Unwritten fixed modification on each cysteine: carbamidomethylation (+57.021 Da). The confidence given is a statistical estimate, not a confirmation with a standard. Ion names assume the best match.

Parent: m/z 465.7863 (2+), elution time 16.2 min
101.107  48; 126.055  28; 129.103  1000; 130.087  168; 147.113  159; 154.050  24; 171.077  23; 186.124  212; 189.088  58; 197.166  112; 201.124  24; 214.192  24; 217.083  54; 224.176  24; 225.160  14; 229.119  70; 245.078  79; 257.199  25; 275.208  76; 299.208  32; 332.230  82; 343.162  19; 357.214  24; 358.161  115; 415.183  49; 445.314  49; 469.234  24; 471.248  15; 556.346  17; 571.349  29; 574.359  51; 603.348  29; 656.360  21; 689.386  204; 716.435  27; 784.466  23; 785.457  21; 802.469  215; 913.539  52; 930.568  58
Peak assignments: y_1 +K (147.113); y_2 +K (275.208); y_3 +G (332.230); y_4 +L (445.314); y_5 +E (574.359); y_6 +D (689.386); y_7 +L (802.469); b_3 +KLD (357.214); b_6 +ELG (656.360); y_1-H2O (129.103); y_1-NH3 (130.087); y_2-H2O (257.199); y_5-H2O (556.346); b_2-H2O (224.176); b_2-NH3 (225.160); b_4-NH3 (469.234); a_1 (101.107); a_2 (214.192); p (930.568); internal LGK (299.208); internal LDE (358.161); internal DELG (415.183); internal LDEL (471.248)
Proposed peptide: KLDELGKK
Certainty: secure
Alternative assignments: none
Modifications: none
Elemental formula: C41H75N11O13
Mass error: +3.7 ppm
Intensity explained: 74%
Order not fixed by the main ion series: none

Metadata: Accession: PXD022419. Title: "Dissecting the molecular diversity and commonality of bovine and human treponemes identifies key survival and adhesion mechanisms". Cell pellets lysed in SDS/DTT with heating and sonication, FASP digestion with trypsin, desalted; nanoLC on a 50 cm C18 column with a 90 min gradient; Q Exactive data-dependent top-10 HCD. Sample details: material: cell pellet. Digest: trypsin. Acquisition instrument: Q Exactive.